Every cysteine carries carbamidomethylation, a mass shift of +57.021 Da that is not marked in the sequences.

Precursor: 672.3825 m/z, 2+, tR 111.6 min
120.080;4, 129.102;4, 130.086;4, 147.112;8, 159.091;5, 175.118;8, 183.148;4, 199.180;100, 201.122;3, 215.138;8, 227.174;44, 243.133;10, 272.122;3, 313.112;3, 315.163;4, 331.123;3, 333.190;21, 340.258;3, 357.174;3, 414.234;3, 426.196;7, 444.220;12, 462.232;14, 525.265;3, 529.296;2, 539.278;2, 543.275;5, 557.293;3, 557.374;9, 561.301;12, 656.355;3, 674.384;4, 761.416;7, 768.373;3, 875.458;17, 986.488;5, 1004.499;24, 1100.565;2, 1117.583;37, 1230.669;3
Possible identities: {"IIIENSLVEWK": "confident, 99%"}
Modifications: none; Formula: C63H102N14O18; Intensity explained: 87%; Bonds covered: 10 of 10; Neutral mass: 1342.750 Da; Order not shown by the fragments: none
Ion assignments: a2 199.180 | b2 227.174 | y9 1117.583 | y8 1004.499 | y2 333.190 | y7 875.458 | y3 462.232 | y3-H2O 444.220 | y4 561.301 | internal IE 243.133 | internal IE-CO 215.138 | y1 147.112 | y6 761.416 | W immonium 159.091 | y8-H2O 986.488 | y1-NH3 130.086 | y1-H2O 129.102 | y5 674.384 | internal NSL 315.163 | internal ENS-H2O 313.112 | internal NSLV 414.234 | internal IEN 357.174 | internal ENS 331.123 | b3 340.258 | y10 1230.669 | internal SL 201.122 | y9-NH3 1100.565

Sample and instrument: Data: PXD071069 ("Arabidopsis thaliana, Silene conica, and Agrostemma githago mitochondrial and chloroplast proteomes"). The study asks how loss of mitochondrial tRNA and ribosomal protein genes has reshaped the mitochondrial translation machinery, by comparing proteomes of purified mitochondria, purified chloroplasts and total leaf tissue across flowering plants with different mitochondrial gene content. Two biological replicates were taken per species and sample type. This subset holds the Arabidopsis thaliana purified chloroplast replicates. The sample: organism: Arabidopsis thaliana; strain: Col-0; material: purified chloroplasts from rosette leaves; time: about 9 weeks after sowing; medium: potting mix, short day (10 h light); extract: PreOmics iST lysis, S-trap tryptic digest. Protease used: trypsin. Data were collected with HCD fragmentation on Q Exactive HF.